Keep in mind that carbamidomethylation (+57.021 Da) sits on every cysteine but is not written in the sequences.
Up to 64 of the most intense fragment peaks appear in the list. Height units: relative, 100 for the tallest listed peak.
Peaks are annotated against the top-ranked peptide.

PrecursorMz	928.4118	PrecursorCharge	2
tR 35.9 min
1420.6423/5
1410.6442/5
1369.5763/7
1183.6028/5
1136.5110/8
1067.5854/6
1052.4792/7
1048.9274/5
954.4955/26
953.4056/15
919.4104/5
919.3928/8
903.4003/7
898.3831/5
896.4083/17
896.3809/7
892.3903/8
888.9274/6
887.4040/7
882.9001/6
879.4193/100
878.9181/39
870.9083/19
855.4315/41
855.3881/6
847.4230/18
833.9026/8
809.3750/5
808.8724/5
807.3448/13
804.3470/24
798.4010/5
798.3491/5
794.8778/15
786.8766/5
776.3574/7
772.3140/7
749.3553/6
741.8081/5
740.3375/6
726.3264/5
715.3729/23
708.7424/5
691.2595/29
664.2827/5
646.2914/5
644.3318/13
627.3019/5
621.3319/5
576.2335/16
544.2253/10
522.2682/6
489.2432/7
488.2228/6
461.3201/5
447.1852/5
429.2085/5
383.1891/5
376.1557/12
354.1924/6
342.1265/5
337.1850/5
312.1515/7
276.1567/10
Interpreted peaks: {"y2+ +EK": 276.1567, "y5+ +RPD": 644.3318, "y6+ +A": 715.3729, "y7+ +T(+79.97)": 896.3809, "y8+ +G": 953.4056, "y9+ +V": 1052.4792, "y14++": 798.3491, "b3+ +M(+15.99)LD": 376.1557, "b4+ +A": 447.1852, "b5+ +E": 576.2335, "b6+ +D": 691.2595, "b7+ +I": 804.3470, "b8+ +V": 903.4003, "y5-NH3+": 627.3019, "y7-H3PO4+": 798.4010, "y8-H3PO4+": 855.4315, "y9-H3PO4+": 954.4955, "y10-H3PO4+": 1067.5854, "y14-H3PO4++": 749.3553, "b4-CH4SO+": 383.1891, "precursor-H3PO4++": 879.4193, "precursor-CH4SO++": 896.4083, "precursor-H2O++": 919.4104, "int PDE": 342.1265}
Possible sequences:
- M(+15.99)LDAEDIVGT(+79.97)ARPDEK - 0.99
Precursor error: +1.1 ppm; Backbone bonds with an ion: 11 of 15; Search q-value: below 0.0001; From protein: Alpha-actinin-1 (ACTN1, P12814); Protein positions: 221-236; Species: Homo sapiens

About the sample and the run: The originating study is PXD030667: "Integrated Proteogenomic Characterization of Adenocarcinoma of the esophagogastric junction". Source species: Homo sapiens. Protease used: trypsin. The measurements were made on autoflex.